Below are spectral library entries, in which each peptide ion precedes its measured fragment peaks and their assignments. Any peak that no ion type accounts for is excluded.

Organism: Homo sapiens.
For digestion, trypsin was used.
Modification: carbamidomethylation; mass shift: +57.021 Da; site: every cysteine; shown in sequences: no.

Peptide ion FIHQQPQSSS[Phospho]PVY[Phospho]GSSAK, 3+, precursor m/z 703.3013
440.230 102 b(7)^2+
449.241 155 y(5)
479.207 314 y(9)-H3PO4^2+
509.246 53 b(4)-NH3
522.723 136 y(10)-H3PO4^2+
526.277 189 b(4)
561.774 140 b(10)-H3PO4^2+
571.713 165 y(10)^2+
615.229 54 y(11)^2+
654.333 621 b(5)
692.259 249 y(6)
791.337 147 y(7)
879.445 186 b(7)
888.385 999 y(8)
948.469 90 b(8)-H2O
966.483 539 b(8)
1035.502 114 b(9)-H2O
1053.506 113 b(9)
1122.531 177 b(10)-H3PO4
1142.418 254 y(10)
1229.441 73 y(11)
1454.561 599 y(13)
2107.890 957 parent
Conf.: secure, 98%

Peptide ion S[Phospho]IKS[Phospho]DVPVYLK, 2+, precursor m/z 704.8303
260.198 48 y(2)
311.209 53 b(3)-H3PO4
423.261 88 y(3)
515.799 62 y(9)-H3PO4^2+
564.794 101 y(9)^2+
593.236 27 b(5)-H3PO4
619.386 40 y(5)
621.334 58 y(10)^2+
691.208 54 b(5)
692.305 235 b(6)-H3PO4
718.447 26 y(6)
789.367 34 b(7)-H3PO4
888.416 28 b(8)-H3PO4
902.494 22 y(8)-H3PO4
1000.480 156 y(8)
1051.482 13 b(9)-H3PO4
1149.467 33 b(9)
1408.658 999 parent
Conf.: secure, 99%